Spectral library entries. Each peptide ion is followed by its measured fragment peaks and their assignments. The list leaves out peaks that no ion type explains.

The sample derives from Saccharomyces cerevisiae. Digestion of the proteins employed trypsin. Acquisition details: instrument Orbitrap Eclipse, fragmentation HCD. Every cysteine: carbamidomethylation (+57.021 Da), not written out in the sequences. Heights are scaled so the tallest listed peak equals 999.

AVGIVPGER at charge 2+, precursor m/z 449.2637
  m=102.055;h=155 imm E
  m=143.118;h=728 a(2)
  m=157.109;h=21 y(1)-H2O
  m=158.093;h=61 y(1)-NH3
  m=171.113;h=216 b(2)
  m=175.120;h=535 y(1)
  m=228.135;h=184 b(3)
  m=229.622;h=44 y(4)^2
  m=270.182;h=49 internal-VGI
  m=284.125;h=65 internal-PGE
  m=286.152;h=79 y(2)-H2O
  m=313.225;h=127 a(4)
  m=341.219;h=43 b(4)
  m=361.184;h=24 y(3)
  m=441.211;h=201 y(4)-NH3
  m=458.237;h=576 y(4)
  m=540.279;h=32 y(5)-NH3
  m=557.306;h=401 y(5)
  m=670.390;h=79 y(6)
  m=727.411;h=999 y(7)
  m=826.482;h=17 y(8)
Reliability: firm, 99%

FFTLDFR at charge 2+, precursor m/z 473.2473
  m=120.081;h=999 imm F
  m=158.092;h=19 y(1)-NH3
  m=175.119;h=76 y(1)
  m=187.145;h=37 internal-TL-CO
  m=197.129;h=13 internal-TL-H2O
  m=215.140;h=15 internal-TL
  m=221.129;h=13 internal-FT-CO
  m=235.107;h=11 internal-DF-CO
  m=249.124;h=16 internal-FT
  m=263.103;h=13 internal-DF
  m=267.150;h=383 a(2)
  m=295.145;h=61 b(2)
  m=305.162;h=40 y(2)-NH3
  m=322.188;h=614 y(2)
  m=330.166;h=18 internal-TLD
  m=378.181;h=12 b(3)-H2O
  m=390.706;h=31 y(6)-H2O^2
  m=396.193;h=14 b(3)
  m=420.189;h=27 y(3)-NH3
  m=437.215;h=85 y(3)
  m=550.299;h=104 y(4)
  m=633.336;h=13 y(5)-H2O
  m=651.347;h=616 y(5)
  m=780.404;h=67 y(6)-H2O
  m=798.415;h=167 y(6)
Reliability: firm, 99%

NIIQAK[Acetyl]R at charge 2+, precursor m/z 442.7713
  m=101.071;h=23 imm Q
  m=112.087;h=16 imm R-NH3
  m=126.092;h=219 imm K(ac)-NH3
  m=143.118;h=14 imm K(ac)
  m=157.109;h=11 y(1)-H2O
  m=158.093;h=33 y(1)-NH3
  m=175.120;h=247 y(1)
  m=200.140;h=918 a(2)
  m=211.109;h=10 b(2)-NH3
  m=214.156;h=20 internal-IQ-CO
  m=228.135;h=201 b(2)
  m=242.151;h=76 internal-IQ
  m=313.188;h=18 internal-IQA
  m=324.192;h=11 b(3)-NH3
  m=328.199;h=71 y(2)-NH3
  m=341.219;h=33 b(3)
  m=345.226;h=41 y(2)
  m=370.210;h=10 internal-QAK[Acetyl]
  m=399.237;h=48 y(3)-NH3
  m=416.263;h=170 y(3)
  m=522.305;h=13 b(5)-H2O
  m=526.310;h=41 y(4)-H2O
  m=527.295;h=78 y(4)-NH3
  m=544.321;h=474 y(4)
  m=640.379;h=26 y(5)-NH3
  m=657.406;h=999 y(5)
  m=770.491;h=16 y(6)
Reliability: firm, 99%

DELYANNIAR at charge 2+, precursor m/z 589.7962
  m=136.076;h=825 imm Y
  m=158.093;h=150 y(1)-NH3
  m=175.119;h=657 y(1)
  m=217.083;h=430 a(2)
  m=245.077;h=947 b(2)
  m=246.157;h=330 y(2)
  m=358.162;h=198 b(3)
  m=473.285;h=156 y(4)
  m=580.791;h=110 prec-H2O^2
  m=581.285;h=110 prec-NH3^2
  m=587.328;h=295 y(5)
  m=658.364;h=829 y(6)
  m=821.427;h=999 y(7)
  m=934.512;h=285 y(8)
Reliability: firm, 99%

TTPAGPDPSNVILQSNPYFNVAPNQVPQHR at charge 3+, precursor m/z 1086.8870
  m=169.098;h=94 internal-PA
  m=175.108;h=64 a(2)
  m=175.119;h=113 y(1)
  m=203.103;h=51 b(2)
  m=212.104;h=54 internal-NP
  m=226.119;h=87 internal-PQ
  m=233.129;h=132 internal-PY-CO
  m=261.124;h=70 internal-PY
  m=262.117;h=34 internal-FN
  m=270.110;h=66 internal-GPD
  m=282.146;h=62 b(3)-H2O
  m=295.151;h=49 y(2)-NH3
  m=300.158;h=34 b(3)
  m=340.162;h=101 internal-PNQ
  m=341.145;h=41 internal-AGPD
  m=361.188;h=45 internal-FNV
  m=371.194;h=59 b(4)
  m=398.205;h=97 internal-PSNV
  m=408.192;h=45 internal-PYF
  m=410.204;h=36 b(5)-H2O
  m=438.199;h=274 internal-PAGPD
  m=488.260;h=102 y(8)^2
  m=511.289;h=70 internal-PSNVI
  m=520.263;h=68 y(4)-NH3
  m=522.235;h=98 internal-NPYF
  m=537.290;h=694 y(4)
  m=621.305;h=89 internal-PYFNV
  m=636.358;h=109 y(5)
  m=664.338;h=45 internal-PNQVPQ
  m=878.458;h=62 y(7)
  m=958.491;h=67 y(8)-NH3
  m=975.512;h=999 y(8)
  m=1046.550;h=709 y(9)
  m=1145.614;h=115 y(10)
  m=1259.659;h=256 y(11)
  m=1406.733;h=167 y(12)
  m=1407.735;h=169 y(12) M+1
  m=1569.796;h=50 y(13)
  m=1570.792;h=70 y(29)-NH3^2
  m=1666.845;h=214 y(14)
  m=1780.898;h=60 y(15)
  m=1867.911;h=67 y(16)
  m=1868.930;h=96 y(16) M+1
  m=1995.966;h=75 y(17)
Reliability: firm, 99%